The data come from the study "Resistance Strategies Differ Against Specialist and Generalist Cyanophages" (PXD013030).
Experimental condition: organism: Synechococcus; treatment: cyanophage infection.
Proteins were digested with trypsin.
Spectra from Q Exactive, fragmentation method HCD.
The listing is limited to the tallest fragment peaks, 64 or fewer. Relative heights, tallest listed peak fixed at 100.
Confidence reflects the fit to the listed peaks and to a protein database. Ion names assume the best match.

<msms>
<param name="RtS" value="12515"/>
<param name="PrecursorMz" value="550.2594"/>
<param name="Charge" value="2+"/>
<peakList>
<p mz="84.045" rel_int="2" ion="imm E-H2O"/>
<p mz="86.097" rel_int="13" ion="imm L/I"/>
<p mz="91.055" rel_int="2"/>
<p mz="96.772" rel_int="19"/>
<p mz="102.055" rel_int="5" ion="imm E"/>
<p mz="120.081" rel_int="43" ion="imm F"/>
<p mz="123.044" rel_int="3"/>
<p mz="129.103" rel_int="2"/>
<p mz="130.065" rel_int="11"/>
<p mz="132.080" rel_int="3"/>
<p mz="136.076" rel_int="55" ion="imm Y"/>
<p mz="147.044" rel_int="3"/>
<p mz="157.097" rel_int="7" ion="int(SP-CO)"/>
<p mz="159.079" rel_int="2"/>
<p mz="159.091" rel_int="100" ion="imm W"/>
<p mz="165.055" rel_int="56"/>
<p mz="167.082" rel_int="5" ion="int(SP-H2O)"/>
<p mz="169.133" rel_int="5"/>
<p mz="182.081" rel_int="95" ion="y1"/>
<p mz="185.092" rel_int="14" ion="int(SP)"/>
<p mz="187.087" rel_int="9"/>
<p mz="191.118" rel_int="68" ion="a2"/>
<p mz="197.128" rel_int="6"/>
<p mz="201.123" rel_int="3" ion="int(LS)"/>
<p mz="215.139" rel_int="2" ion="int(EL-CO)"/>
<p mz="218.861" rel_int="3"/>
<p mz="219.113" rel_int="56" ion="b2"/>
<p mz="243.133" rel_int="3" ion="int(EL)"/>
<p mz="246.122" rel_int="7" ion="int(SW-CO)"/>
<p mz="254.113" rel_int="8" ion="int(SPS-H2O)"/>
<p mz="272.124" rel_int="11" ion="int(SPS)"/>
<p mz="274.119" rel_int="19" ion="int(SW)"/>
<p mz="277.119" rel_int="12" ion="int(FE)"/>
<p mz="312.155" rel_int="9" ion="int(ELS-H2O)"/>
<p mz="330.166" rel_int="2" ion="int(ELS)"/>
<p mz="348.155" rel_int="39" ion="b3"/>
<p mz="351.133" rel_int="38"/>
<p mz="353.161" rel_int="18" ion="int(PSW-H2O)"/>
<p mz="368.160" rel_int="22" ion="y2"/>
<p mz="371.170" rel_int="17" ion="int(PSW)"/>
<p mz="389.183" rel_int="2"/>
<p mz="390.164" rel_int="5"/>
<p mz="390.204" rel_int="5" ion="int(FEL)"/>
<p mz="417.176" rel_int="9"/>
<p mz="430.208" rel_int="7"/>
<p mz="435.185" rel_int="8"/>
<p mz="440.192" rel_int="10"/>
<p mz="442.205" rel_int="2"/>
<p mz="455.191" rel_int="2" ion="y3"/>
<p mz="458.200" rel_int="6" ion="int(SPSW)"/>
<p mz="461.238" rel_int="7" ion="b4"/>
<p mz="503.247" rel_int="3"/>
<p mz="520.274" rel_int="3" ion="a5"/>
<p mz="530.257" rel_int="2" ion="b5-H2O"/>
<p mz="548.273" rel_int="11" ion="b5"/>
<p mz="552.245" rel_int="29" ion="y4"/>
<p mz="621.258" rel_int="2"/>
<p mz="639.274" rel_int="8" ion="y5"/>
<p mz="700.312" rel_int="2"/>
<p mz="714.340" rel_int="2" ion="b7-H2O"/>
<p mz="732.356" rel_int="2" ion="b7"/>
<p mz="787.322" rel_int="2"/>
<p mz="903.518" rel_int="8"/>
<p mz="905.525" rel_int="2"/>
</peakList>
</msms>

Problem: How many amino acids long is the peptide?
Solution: 9 residues.

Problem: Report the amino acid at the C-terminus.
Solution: Tyrosine [Y].

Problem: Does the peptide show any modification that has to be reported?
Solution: None.

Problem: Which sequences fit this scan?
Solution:
1) AFELSPSWY, probability 0.99